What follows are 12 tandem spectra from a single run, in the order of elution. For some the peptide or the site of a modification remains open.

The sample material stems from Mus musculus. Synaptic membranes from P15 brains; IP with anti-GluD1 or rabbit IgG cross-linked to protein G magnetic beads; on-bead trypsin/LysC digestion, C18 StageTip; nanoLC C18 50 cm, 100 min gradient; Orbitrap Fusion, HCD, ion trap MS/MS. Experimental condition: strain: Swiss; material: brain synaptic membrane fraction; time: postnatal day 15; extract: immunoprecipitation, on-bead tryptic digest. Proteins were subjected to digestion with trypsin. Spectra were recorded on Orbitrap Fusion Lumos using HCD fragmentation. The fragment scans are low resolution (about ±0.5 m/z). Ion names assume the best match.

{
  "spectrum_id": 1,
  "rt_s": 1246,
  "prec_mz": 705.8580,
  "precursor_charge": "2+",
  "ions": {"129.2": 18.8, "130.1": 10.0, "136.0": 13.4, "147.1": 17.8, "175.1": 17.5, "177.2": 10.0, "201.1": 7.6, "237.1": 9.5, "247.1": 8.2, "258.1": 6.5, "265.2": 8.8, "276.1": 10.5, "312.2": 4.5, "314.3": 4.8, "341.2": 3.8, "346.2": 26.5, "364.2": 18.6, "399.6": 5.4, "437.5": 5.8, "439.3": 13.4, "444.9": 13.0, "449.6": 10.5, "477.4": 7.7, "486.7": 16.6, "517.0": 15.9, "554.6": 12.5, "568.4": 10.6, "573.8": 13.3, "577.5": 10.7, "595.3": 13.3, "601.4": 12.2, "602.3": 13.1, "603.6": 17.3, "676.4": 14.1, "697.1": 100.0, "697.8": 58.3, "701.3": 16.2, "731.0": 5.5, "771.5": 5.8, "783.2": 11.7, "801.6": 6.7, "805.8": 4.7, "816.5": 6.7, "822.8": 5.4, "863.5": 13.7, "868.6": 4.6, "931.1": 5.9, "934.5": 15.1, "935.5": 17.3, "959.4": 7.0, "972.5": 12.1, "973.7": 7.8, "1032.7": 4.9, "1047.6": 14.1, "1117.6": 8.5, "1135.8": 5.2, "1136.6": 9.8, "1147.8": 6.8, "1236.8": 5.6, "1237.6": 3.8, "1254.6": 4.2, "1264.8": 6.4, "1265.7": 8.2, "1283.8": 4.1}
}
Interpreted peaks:
| m/z | ion |
|---|---|
| 147.1 | y1 +K |
| 276.1 | y2 +E |
| 863.5 | y7 |
| 934.5 | y8 +A |
| 1047.6 | y9 +L |
| 573.8 | y10++ +V |
| 265.2 | b2 +YT |
| 364.2 | b3 +V |
| 477.4 | b4 +L |
| 1135.8 | b10 |
| 568.4 | b10++ |
| 1264.8 | b11 +E |
| 129.2 | y1-H2O |
| 258.1 | y2-H2O |
| 247.1 | b2-H2O |
| 346.2 | b3-H2O |
| 1117.6 | b10-H2O |
| 237.1 | a2 |
| 697.1 | prec-H2O++ |
| 697.8 | prec-NH3++ |
Hits:
#1 YTVLAESKNEEK	0.85
#2 another sequence or form	0.15
Precursor error: -1.7 ppm
Cleavages seen: 6 of 11
Source protein: Splicing factor, suppressor of white-apricot homolog (Sfswap, Q3USH5)
Precursor neutral mass: 1409.701 Da

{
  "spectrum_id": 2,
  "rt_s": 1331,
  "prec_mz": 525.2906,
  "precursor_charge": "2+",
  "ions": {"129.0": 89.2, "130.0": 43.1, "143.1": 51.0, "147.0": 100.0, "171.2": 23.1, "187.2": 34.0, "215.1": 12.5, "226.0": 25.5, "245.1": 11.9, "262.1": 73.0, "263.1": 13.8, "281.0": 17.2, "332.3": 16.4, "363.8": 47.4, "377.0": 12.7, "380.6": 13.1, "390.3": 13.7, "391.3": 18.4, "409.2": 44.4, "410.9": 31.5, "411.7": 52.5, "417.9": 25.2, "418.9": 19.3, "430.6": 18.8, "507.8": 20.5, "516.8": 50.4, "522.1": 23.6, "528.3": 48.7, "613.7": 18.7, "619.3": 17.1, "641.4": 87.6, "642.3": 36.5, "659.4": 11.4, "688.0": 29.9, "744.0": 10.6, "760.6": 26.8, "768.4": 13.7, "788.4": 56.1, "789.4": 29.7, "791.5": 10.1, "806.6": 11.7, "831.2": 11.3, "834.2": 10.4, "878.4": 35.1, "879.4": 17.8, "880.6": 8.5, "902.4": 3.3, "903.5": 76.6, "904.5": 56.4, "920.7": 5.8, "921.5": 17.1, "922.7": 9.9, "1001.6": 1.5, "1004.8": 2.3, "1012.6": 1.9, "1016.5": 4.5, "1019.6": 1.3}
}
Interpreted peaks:
| m/z | ion |
|---|---|
| 147.0 | y1 +K |
| 262.1 | y2 +D |
| 409.2 | y3 +F |
| 522.1 | y4 +L |
| 528.3 | b5 |
| 641.4 | b6 +L |
| 788.4 | b7 +F |
| 903.5 | b8 +D |
| 129.0 | y1-H2O |
| 245.1 | y2-NH3 |
| 391.3 | y3-H2O |
| 642.3 | b6 M+1 |
| 904.5 | b8 M+1 |
Hits:
#1 SRGQVLFDK	0.95
Precursor error: +0.1 ppm
Cleavages seen: 4 of 8
Precursor neutral mass: 1048.567 Da

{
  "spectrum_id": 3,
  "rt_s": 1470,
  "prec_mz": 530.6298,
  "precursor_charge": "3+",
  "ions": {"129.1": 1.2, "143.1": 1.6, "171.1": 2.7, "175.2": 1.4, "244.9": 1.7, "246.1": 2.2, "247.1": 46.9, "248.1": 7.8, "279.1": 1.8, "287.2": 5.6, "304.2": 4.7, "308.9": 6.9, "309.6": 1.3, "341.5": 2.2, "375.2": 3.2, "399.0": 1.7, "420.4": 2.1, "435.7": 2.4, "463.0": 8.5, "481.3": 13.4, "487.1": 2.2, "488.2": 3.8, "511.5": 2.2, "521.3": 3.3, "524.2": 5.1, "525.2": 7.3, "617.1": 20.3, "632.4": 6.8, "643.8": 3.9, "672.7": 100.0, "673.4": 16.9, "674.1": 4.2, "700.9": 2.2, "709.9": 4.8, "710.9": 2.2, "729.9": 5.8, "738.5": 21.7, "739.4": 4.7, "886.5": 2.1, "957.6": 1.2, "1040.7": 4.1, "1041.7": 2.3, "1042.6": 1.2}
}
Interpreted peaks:
| m/z | ion |
|---|---|
| 246.1 | y2 +AR |
| 375.2 | y3 +E |
| 488.2 | y4 +I |
| 487.1 | y9++ |
| 617.1 | b5 |
| 672.7 | b12++ |
Hits:
#1 KFRGKPTEASIEAR	0.85
#2 another sequence or form	0.15
Precursor error: -0.6 ppm
Cleavages seen: 4 of 13
Source protein: Protein SDA1 homolog (Sdad1, Q80UZ2)
Precursor neutral mass: 1588.868 Da

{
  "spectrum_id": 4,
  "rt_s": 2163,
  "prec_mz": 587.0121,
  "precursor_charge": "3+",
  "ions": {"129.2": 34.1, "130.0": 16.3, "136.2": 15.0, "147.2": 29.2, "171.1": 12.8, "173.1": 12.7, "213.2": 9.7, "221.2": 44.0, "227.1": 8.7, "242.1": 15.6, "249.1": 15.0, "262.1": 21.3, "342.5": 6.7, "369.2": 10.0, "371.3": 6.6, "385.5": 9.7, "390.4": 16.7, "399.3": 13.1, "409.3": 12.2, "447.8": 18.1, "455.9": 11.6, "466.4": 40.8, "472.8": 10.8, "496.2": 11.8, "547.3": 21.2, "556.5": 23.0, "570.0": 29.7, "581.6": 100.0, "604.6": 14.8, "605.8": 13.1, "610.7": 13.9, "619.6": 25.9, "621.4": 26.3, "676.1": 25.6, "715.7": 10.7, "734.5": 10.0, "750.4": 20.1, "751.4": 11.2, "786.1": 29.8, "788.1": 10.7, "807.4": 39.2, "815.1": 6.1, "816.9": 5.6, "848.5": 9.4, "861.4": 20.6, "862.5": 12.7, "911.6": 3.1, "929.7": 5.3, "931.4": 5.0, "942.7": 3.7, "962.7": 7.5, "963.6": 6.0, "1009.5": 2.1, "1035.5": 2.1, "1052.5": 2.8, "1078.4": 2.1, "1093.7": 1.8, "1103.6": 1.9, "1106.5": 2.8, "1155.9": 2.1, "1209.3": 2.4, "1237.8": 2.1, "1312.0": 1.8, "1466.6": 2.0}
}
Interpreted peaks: none made
Hits: unidentified
Precursor neutral mass: 1758.014 Da

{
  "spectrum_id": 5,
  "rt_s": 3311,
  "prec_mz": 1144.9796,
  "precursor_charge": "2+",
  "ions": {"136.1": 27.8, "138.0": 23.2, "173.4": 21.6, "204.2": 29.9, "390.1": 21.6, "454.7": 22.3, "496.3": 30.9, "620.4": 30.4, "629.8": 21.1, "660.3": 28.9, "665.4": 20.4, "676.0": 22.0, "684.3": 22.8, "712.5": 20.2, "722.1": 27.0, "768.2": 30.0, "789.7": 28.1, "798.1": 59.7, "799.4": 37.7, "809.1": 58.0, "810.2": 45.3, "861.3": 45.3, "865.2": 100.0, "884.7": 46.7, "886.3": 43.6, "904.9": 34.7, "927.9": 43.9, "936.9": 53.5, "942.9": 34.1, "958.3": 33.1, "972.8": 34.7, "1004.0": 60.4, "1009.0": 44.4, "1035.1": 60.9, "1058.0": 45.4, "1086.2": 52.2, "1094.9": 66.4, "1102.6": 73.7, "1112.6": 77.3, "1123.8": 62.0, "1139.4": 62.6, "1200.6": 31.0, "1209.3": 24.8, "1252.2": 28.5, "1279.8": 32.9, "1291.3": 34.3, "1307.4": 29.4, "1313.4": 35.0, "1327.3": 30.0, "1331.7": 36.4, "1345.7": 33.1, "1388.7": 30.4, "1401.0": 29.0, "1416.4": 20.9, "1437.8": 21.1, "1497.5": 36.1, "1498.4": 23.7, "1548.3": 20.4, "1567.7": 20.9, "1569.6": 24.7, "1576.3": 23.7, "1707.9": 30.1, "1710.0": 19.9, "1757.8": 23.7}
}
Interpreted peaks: none made
Hits: not identified
Precursor neutral mass: 2287.945 Da

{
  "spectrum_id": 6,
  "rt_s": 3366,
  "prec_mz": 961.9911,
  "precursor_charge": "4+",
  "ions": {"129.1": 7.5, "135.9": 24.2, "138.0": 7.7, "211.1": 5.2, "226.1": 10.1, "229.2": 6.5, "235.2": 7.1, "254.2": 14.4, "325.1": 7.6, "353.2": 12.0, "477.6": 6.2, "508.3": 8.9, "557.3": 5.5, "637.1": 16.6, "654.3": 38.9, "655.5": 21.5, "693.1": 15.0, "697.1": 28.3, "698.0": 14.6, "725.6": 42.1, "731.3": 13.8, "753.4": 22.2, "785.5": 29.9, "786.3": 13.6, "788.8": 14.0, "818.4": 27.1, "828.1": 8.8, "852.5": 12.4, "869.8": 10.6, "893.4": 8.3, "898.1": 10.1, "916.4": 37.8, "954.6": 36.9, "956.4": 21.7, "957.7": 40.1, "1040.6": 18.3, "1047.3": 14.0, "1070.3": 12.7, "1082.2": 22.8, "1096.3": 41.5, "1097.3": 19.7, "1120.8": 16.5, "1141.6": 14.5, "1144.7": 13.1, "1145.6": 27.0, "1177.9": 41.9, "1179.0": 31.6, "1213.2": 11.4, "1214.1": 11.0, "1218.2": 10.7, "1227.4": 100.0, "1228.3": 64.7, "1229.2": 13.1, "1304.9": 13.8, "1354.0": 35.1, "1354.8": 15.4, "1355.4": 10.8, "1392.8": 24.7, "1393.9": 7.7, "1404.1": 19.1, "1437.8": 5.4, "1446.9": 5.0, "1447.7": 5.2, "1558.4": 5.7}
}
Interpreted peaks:
| m/z | ion |
|---|---|
| 557.3 | y5 |
| 654.3 | y6 +P |
| 753.4 | y7 +V |
| 852.5 | y8 +V |
| 477.6 | y9++ +T |
| 1040.6 | y10 +S |
| 1392.8 | y14 |
| 697.1 | y14++ |
| 828.1 | y16++ +YV |
| 954.6 | b16++ |
| 1096.3 | b19++ +PSV |
| 731.3 | b19+++ |
| 1177.9 | b20++ +Y |
| 785.5 | b20+++ |
| 1227.4 | b21++ +V |
| 1354.0 | b24++ +PGV |
| 1446.9 | b26++ +VS |
| 129.1 | y1-H2O |
| 1082.2 | y21-H2O++ |
| 1145.6 | b9-H2O |
| 1218.2 | b21-H2O++ |
| 1437.8 | b26-H2O++ |
| 957.7 | prec-H2O++++ |
| 655.5 | y6 M+1 |
| 1393.9 | y14 M+1 |
Hits:
#1 IRRPHDYQPLPGM[+15.9949]SENPSVYVPGVVSTVVPDSAHK	0.90
Precursor error: -0.4 ppm
Cleavages seen: 11 of 34
Source protein: Splicing factor U2AF 65 kDa subunit (U2af2, P26369)
Precursor neutral mass: 3843.935 Da

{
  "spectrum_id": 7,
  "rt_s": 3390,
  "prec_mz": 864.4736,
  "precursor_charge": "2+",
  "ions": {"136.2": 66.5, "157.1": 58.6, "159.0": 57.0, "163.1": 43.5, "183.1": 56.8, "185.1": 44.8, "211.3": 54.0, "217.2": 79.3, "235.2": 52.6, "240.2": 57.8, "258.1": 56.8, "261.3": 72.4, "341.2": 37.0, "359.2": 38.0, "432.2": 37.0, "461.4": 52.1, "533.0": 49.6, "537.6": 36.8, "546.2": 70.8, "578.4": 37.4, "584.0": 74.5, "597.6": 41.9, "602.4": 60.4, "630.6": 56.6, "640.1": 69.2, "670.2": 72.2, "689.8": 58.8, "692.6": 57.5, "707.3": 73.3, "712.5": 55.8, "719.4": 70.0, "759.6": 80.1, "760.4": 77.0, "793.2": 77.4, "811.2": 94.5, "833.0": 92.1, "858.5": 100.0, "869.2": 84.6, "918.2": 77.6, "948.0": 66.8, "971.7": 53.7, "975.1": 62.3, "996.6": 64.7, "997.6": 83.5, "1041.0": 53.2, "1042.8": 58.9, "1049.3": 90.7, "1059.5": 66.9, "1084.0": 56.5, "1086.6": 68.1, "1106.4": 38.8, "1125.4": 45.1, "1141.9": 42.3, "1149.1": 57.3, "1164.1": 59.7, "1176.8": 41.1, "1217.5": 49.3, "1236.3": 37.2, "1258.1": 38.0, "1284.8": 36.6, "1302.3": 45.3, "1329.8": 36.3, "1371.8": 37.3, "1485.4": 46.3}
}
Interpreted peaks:
| m/z | ion |
|---|---|
| 359.2 | y3 +IAR |
| 759.6 | y8 |
| 858.5 | y9 +V |
| 971.7 | y10 +I |
| 1042.8 | y11 +A |
| 1284.8 | y13 +QN |
| 1371.8 | y14 +S |
| 258.1 | b3 +VAS |
| 157.1 | y1-H2O |
| 341.2 | y3-H2O |
| 240.2 | b3-H2O |
Hits:
#1 VASVSQNAIVSAAGNIAR	0.90
Precursor error: +0.0 ppm
Cleavages seen: 8 of 17
Source protein: Nuclear pore complex protein Nup155 (Nup155, Q99P88)
Precursor neutral mass: 1726.933 Da

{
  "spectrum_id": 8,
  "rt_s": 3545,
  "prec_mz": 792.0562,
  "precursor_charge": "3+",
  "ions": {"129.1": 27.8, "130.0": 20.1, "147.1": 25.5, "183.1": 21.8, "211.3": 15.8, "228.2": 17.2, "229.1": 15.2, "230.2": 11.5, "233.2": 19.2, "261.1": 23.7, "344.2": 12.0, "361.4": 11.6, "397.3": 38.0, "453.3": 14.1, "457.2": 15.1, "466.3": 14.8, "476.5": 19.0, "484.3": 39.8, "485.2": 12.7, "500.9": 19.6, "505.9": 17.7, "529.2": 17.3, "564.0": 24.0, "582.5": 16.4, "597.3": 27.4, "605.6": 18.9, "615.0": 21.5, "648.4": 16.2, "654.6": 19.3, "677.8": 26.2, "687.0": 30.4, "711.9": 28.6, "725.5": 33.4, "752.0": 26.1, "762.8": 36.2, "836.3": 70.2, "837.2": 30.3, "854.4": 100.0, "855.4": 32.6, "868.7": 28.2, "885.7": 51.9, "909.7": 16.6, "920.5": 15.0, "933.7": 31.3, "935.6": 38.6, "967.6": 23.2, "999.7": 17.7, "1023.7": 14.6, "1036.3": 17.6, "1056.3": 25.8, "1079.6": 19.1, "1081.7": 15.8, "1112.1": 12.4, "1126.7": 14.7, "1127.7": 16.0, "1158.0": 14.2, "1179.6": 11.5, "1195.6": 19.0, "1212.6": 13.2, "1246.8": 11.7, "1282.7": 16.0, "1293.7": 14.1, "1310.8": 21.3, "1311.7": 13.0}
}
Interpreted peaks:
| m/z | ion |
|---|---|
| 147.1 | y1 +K |
| 1310.8 | y13 |
| 654.6 | y20+++ |
| 687.0 | y21+++ +P |
| 615.0 | b7 |
| 967.6 | b11 |
| 484.3 | b11++ |
| 582.5 | b13++ +PV |
| 762.8 | b17++ |
| 129.1 | y1-H2O |
| 1036.3 | y10-NH3 |
| 752.0 | y15-H2O++ |
| 836.3 | b10-H2O |
| 597.3 | b7-H2O or y12-H2O++ |
| 854.4 | b10 or b19++ |
| 837.2 | b10-H2O M+1 |
| 1311.7 | y13 M+1 |
Hits:
#1 AASSPSNPAALPVASDSSPM[+15.9949]GSKTK	0.45
#2 another sequence or form	0.55
Precursor neutral mass: 2373.147 Da

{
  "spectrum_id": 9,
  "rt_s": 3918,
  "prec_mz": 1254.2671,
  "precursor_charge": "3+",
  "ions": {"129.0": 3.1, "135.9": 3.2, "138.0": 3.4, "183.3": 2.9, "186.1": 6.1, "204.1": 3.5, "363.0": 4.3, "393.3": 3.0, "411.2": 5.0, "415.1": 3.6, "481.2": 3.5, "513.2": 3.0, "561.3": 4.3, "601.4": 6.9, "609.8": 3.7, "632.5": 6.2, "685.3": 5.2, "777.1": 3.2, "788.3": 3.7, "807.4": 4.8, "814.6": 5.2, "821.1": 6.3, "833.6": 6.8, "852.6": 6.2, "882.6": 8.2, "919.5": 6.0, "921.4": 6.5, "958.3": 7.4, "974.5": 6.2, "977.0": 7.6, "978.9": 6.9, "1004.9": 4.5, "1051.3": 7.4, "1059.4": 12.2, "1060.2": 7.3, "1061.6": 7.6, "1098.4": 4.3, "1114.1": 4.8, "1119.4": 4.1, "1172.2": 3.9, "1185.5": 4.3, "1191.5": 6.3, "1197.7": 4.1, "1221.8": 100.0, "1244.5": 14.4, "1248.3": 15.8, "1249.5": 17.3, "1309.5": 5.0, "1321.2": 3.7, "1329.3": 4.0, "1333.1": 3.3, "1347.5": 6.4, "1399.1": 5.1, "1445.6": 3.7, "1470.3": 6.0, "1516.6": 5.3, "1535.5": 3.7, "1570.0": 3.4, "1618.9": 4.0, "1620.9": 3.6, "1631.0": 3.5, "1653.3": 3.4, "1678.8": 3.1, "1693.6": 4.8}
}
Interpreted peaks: none made
Hits: no reliable match
Precursor neutral mass: 3759.779 Da

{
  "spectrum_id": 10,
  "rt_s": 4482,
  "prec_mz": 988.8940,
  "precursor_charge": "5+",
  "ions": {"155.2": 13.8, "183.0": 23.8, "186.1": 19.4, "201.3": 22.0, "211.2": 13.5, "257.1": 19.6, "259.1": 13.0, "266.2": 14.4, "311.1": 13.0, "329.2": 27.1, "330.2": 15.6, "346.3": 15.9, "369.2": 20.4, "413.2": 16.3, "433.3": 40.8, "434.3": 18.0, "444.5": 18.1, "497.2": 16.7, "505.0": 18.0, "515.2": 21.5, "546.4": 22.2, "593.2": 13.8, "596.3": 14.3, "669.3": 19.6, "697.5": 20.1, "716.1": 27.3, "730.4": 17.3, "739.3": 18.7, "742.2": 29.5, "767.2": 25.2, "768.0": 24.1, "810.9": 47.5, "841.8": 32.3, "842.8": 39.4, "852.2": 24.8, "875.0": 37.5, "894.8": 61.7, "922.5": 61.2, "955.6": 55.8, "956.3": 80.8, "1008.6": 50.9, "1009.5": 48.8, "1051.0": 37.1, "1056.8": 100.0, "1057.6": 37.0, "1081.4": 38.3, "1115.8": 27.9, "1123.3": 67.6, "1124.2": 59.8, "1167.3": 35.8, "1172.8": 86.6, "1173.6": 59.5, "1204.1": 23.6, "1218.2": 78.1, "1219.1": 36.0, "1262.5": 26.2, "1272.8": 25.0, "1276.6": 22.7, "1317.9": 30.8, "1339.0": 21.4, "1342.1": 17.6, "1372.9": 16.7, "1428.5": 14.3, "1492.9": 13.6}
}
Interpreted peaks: none made
Hits: unassigned
Precursor neutral mass: 4939.434 Da

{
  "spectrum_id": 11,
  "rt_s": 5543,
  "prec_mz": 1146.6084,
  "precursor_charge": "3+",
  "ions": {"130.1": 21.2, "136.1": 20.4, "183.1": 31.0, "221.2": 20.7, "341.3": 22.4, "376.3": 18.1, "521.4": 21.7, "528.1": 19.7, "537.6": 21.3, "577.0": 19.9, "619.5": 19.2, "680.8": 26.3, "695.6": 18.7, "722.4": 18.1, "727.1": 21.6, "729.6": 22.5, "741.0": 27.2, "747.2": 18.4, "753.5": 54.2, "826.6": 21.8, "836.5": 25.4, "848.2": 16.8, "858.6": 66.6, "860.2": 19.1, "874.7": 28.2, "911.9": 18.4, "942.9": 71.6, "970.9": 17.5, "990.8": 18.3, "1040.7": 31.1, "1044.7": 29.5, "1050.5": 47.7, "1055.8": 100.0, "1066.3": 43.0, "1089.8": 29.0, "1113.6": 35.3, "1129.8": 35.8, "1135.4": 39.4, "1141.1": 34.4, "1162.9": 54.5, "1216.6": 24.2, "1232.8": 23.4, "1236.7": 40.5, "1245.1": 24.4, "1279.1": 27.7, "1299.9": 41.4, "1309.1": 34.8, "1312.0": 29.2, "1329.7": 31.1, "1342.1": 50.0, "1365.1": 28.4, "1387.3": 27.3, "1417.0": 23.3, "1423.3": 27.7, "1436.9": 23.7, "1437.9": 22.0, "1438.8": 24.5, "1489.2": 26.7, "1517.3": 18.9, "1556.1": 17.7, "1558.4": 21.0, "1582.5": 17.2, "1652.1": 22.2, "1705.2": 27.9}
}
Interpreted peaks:
| m/z | ion |
|---|---|
| 528.1 | y4 |
| 1040.7 | y9 |
| 1236.7 | y11 +PV |
| 753.5 | y14++ +PTA |
| 858.6 | y16++ +PL |
| 942.9 | y18++ +PA |
| 1055.8 | y20++ +PE |
| 1162.9 | y22++ +TL |
| 1423.3 | y26++ |
| 1652.1 | b14 |
| 826.6 | b14++ |
| 1066.3 | b19++ |
| 970.9 | b27+++ |
| 722.4 | b6-H2O |
| 836.5 | b7-H2O |
| 136.1 | immonium Y |
Hits:
#1 DKYSVFNFLTLPEPAPLPTAPVPSEKAPQQR	0.90
Precursor error: +0.1 ppm
Cleavages seen: 11 of 30
Source protein: G patch domain-containing protein 1 (Gpatch1, Q9DBM1)
Precursor neutral mass: 3436.803 Da

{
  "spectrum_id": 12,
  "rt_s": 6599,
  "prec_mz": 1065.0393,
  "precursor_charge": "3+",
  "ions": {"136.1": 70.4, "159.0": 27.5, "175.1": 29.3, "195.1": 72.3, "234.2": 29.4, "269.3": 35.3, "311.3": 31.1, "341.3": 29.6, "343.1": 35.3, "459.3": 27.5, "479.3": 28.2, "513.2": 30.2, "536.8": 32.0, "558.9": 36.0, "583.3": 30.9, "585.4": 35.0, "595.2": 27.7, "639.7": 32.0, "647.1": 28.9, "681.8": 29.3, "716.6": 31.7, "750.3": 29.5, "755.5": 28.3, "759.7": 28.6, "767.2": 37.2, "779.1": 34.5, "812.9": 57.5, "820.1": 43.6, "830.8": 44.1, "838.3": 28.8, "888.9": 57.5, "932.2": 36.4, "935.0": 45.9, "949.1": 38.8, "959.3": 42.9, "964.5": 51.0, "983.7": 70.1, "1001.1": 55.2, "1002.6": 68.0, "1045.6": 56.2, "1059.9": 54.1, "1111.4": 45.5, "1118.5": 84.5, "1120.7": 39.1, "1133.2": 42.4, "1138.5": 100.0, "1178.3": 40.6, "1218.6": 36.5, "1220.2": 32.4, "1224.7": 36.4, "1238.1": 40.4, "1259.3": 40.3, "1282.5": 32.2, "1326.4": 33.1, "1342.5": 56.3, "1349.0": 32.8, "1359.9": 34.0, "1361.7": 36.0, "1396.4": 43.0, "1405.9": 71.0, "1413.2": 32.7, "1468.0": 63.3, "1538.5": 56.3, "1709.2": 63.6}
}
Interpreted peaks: none made
Hits: no reliable match
Precursor neutral mass: 3192.096 Da